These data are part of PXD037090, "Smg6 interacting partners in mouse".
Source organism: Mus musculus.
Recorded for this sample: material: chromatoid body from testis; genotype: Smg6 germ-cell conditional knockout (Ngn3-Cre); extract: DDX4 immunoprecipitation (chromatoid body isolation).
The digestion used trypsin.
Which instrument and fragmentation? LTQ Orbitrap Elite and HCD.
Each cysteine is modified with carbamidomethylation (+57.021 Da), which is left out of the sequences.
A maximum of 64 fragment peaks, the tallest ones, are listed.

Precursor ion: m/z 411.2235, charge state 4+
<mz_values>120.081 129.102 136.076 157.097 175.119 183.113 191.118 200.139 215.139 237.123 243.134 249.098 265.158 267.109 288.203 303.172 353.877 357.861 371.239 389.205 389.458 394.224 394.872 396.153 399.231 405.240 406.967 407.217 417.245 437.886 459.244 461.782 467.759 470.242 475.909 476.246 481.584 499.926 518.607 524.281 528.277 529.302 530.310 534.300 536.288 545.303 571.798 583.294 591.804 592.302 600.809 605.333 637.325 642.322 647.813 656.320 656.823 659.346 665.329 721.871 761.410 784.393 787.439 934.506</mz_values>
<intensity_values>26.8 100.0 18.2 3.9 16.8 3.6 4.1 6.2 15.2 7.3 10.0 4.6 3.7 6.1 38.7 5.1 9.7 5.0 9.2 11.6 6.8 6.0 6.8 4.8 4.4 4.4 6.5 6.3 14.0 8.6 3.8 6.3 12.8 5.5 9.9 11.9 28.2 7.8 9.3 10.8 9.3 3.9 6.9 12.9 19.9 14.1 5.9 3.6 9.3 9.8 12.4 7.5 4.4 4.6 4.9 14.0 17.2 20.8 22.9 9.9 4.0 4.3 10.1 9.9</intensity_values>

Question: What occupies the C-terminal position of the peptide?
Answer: R, arginine.

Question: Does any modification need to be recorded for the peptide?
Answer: No reportable modification.

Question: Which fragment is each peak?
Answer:
y2	288.203
y11^3+	481.584
imm. F	120.081
y10^2+	665.329
y5	659.346
y8^2+	536.288
y10-17^2+	656.823
y1	175.119
int(LE-28)	215.139
y4	545.303
y3	417.245
y10-18^2+	656.320
y7^2+	467.759
y9^2+	600.809
y12^3+	524.281
y6	787.439
int(LE)	243.134
y11^2+	721.871
y7	934.506
y9-17^2+	592.302
y9-18^2+	591.804
y4-17	528.277
precursor-17^4+	406.967
precursor-17^4+ iso1	407.217
b2	200.139
int(EH)	267.109
y6^2+	394.224
y8^3+	357.861
int(EEH)	396.153
int(EH-18)	249.098
y5-17	642.322
y3-18	399.231
y7-17^2+	459.244
b2-17	183.113

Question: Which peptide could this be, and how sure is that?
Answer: AKLEEHFKNQELR (prob. 99%)

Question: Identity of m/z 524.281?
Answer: The signal at m/z 524.281 is annotated y12^3+: the last 12 residues (KLEEHFKNQELR), charge 3+.

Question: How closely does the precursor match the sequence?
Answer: Calculation gives m/z 411.2231, hence an error of +0.9 ppm.

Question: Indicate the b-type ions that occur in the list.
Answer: b2.